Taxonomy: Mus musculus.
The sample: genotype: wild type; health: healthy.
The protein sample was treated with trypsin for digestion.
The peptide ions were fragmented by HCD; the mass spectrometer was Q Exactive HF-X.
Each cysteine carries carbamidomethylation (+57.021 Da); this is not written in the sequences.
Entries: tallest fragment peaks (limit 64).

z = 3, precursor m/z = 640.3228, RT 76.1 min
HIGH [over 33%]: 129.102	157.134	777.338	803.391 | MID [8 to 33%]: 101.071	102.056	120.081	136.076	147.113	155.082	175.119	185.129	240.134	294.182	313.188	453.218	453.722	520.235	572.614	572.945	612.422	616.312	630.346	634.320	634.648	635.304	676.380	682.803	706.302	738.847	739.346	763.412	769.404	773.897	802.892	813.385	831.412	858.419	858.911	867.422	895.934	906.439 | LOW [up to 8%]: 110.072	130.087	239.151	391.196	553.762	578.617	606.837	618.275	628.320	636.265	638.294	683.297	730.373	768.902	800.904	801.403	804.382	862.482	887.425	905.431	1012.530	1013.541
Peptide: KEDSPNLREALENEFK
Conf.: 90%
Other possibilities: none found
Molecular formula: C82H131N23O30
Calculated monoisotopic mass: 1917.9432 Da
Precursor mass error: +1.7 ppm
Matched intensity: 33%
Backbone bonds with an ion: 5 of 15
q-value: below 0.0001
Protein match: Glutathione S-transferase omega-1 (Gsto1, O09131)
Protein positions: 136-151
Species: Mus musculus
Neutral mass: 1917.947 Da
Residues whose order the peaks leave open: S4-E14
Annotated peaks:
m/z 147.11: y1
m/z 294.18: y2
m/z 773.90: y13^2
m/z 831.41: y14^2
m/z 895.93: y15^2
m/z 129.10: y1-18
m/z 130.09: y1-17
m/z 520.24: y4-17
m/z 887.43: y15-17^2
m/z 240.13: b2-18
m/z 804.38: b14-18^2
m/z 634.32: precursor-18^3
m/z 634.65: precursor-17^3
m/z 102.06: Imm-E
m/z 120.08: Imm-F